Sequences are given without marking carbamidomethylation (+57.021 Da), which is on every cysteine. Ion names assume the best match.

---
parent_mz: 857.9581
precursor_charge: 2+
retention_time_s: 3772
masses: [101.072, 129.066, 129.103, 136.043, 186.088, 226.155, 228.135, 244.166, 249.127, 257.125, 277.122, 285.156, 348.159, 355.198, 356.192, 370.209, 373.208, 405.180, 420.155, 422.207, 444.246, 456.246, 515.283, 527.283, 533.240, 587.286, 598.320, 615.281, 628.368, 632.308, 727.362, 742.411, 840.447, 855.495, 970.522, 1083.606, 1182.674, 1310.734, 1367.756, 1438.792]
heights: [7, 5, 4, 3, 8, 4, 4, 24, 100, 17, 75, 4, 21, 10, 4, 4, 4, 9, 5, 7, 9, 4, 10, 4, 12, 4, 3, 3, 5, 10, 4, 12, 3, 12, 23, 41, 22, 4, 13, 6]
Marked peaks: 101.072 = imm Q; 129.066 = internal-AG; 129.103 = y1-H2O; 136.043 = a1; 186.088 = internal-GQ; 226.155 = y2-H2O; 228.135 = internal-QV; 244.166 = y2; 249.127 = a2; 257.125 = internal-AGQ; 277.122 = b2; 285.156 = internal-GQV; 348.159 = b3; 355.198 = y3-H2O; 356.192 = internal-AGQV; 370.209 = internal-IAGQ; 373.208 = y3; 405.180 = b4; 444.246 = y4; 456.246 = internal-QVLD; 515.283 = y5; 533.240 = b5; 615.281 = b6-NH3; 628.368 = y6; 632.308 = b6; 742.411 = y7; 855.495 = y8; 970.522 = y9; 1083.606 = y10; 1182.674 = y11; 1310.734 = y12; 1367.756 = y13; 1438.792 = y14
Sequence: M[Dioxidation]IAGQVLDINLAAEPK [high]
Modified residues: dioxidation on M1; Chemical formula: C74H127N19O25S; Calculated monoisotopic mass: 1713.8971 Da; Precursor error: +2.6 ppm; Explained intensity: 94%; Precursor neutral mass: 1713.902 Da

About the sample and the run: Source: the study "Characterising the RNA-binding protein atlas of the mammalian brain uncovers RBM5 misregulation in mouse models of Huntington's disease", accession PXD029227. Biological source: Mus musculus. Experimental condition: material: brain hemisphere dissociated cells; genotype: wild type (R6/2 littermate); treatment: UV cross-linked (254 nm); extract: oligo(dT) pull-down of RNA-bound peptides; method: Q Exactive HF, C18 nanoLC, DDA. Enzyme: trypsin. MS/MS fragmentation: HCD.